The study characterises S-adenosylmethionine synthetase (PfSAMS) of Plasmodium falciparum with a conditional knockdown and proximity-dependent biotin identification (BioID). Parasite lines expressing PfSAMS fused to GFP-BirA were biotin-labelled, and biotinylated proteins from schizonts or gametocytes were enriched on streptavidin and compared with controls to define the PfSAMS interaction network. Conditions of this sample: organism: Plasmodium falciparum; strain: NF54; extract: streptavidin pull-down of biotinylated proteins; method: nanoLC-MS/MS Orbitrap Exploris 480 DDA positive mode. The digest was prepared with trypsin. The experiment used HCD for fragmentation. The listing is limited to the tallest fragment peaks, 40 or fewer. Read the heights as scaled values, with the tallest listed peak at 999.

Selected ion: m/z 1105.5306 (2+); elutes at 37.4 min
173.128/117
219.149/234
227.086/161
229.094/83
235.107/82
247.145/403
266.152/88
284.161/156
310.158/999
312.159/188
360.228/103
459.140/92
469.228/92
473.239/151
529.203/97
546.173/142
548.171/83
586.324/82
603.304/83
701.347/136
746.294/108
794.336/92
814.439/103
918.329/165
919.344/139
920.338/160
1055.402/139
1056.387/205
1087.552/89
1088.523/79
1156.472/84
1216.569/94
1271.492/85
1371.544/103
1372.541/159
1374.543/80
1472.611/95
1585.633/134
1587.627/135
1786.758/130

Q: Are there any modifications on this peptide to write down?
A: Yes, carbamidomethylation on C10.

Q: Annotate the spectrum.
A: 247.145 b2, 219.149 a2, 473.239 y3, 701.347 y5, 360.228 b3, 814.439 y6, 1087.552 y8, 586.324 y4

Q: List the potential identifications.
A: VFIYNNENEC(cam)ILDIYYK, 99%

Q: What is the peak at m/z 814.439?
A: m/z 814.439 = y6; the last 6 residues (LDIYYK), charge 1+.

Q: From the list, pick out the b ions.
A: b2 and b3.

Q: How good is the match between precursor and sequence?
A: Against the calculated m/z of 1105.5274, the error is +2.9 ppm.